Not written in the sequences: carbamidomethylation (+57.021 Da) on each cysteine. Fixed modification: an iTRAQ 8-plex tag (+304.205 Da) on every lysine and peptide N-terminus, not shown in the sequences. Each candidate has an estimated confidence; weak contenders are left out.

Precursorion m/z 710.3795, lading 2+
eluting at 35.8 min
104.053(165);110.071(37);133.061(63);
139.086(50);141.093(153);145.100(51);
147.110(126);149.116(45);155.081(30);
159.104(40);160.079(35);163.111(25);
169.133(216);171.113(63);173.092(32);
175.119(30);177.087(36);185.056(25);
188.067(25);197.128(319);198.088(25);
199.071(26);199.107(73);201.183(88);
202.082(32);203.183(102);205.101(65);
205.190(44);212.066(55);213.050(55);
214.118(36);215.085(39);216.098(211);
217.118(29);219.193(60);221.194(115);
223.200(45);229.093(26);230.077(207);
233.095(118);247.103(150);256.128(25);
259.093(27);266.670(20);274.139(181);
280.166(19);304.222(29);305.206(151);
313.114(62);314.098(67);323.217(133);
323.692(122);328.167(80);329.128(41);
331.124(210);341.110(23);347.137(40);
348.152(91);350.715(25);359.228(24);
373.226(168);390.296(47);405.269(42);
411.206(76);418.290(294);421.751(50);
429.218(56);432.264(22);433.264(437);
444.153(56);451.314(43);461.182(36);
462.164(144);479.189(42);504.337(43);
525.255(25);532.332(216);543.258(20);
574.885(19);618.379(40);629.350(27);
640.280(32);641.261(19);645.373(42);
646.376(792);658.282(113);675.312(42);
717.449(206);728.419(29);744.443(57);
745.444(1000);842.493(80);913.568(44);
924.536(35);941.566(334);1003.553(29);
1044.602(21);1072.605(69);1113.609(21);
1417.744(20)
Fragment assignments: 133.061 is y1 | 247.103 is y2 | 348.152 is y3 | 479.189 is y4 | 675.312 is y6 | 433.264 is b1 | 532.332 is b2 | 646.376 is b3 | 745.444 is b4 | 842.493 is b5 | 941.566 is b6 | 1072.605 is b7 | 229.093 is y2-H2O | 230.077 is y2-NH3 | 331.124 is y3-NH3 | 461.182 is y4-H2O | 462.164 is y4-NH3 | 658.282 is y6-NH3 | 629.350 is b3-NH3 | 728.419 is b4-NH3 | 924.536 is b6-NH3 | 405.269 is a1 | 504.337 is a2 | 618.379 is a3 | 717.449 is a4 | 913.568 is a6 | 169.133 is internal VP-CO | 197.128 is internal VP | 198.088 is internal TN-H2O | 205.101 is internal MT-CO | 214.118 is internal VN | 215.085 is internal MT-H2O | 216.098 is internal TN | 233.095 is internal MT | 328.167 is internal PVM | 329.128 is internal MTN-H2O | 347.137 is internal MTN | 543.258 is internal PVMTN | 104.053 is imm(M)
ID: QVNVPVMTNN
Chance of being right: 99%
Mods: only the fixed ones
Molecular formula: C53[13C]7H102N17[15N]O19S
Bonds covered: 9 of 9
From protein: chymotrypsin (chymotrypsin A, O18487)
Protein's organism: Penaeus vannamei
Observed mass: 1418.744 Da
Specificity: one end was not made by the enzyme
Residues the ladder does not order: none

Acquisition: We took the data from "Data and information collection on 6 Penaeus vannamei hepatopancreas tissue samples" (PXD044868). Taxon: Penaeus vannamei. Sample details: material: hepatopancreas; treatment: white spot syndrome virus infection; time: 12 h post infection. The sample was digested using trypsin. What were the spectra measured on? Q Exactive HF.